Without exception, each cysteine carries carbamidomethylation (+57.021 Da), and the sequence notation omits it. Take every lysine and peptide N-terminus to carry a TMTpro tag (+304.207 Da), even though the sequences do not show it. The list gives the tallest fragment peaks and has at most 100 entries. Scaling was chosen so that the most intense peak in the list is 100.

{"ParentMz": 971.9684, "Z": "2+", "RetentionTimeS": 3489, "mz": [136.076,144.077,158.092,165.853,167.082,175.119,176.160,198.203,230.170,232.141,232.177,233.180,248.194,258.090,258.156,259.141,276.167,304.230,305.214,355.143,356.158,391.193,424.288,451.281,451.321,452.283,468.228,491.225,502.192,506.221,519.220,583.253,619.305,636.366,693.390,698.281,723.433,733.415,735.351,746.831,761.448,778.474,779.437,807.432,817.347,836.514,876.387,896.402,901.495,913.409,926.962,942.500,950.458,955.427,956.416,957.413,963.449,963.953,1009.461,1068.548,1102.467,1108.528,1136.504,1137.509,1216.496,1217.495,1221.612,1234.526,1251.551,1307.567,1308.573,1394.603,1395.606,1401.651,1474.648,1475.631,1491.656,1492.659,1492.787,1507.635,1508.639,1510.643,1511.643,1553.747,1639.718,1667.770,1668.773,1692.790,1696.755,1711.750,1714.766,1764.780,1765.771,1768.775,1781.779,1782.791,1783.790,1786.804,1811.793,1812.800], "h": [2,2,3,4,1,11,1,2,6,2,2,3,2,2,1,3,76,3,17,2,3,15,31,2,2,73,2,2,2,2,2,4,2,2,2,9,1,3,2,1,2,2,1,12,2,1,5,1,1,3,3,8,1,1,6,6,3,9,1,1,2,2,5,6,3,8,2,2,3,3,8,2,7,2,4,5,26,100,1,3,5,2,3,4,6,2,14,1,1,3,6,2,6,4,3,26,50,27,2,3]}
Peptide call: FPSGNYPPCLDDTR
Confidence: 99%
Theoretical neutral mass: 1941.9216 Da | Explained intensity: 46% | Bond coverage: 11 of 13 | Protein: Glutathione S-transferase LANCL1 (Lancl1, O89112) | Taxon: Mus musculus | Neutral mass: 1941.922 Da
Fragment annotation: Y immonium 136.076, y1-17 158.092, y1 175.119, y2-18 258.156, y2-17 259.141, y2 276.167, whole tag 305.214, internal PPC 355.143, internal PSGN 356.158, y3 391.193, a1 424.288, b1 452.283, internal PPCL 468.228, y4 506.221, internal PSGNY 519.220, internal PPCLD 583.253, y5 619.305, b3 636.366, b4 693.390, internal PPCLDD 698.281, a5 779.437, b5 807.432, y7 876.387, y8-18 955.427, y8-17 956.416, y8-17 M+1 957.413, p-17^2 963.449, y9 1136.504, y9 M+1 1137.509, y11 1307.567, y12 1394.603, y13 1491.656, b12 1667.770

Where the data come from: The sample was sourced from Mus musculus. Sample details: extract: streptavidin-enriched biotinylated proteins; fraction: fraction 4. Cleavage enzyme: trypsin. MS/MS fragmentation: HCD.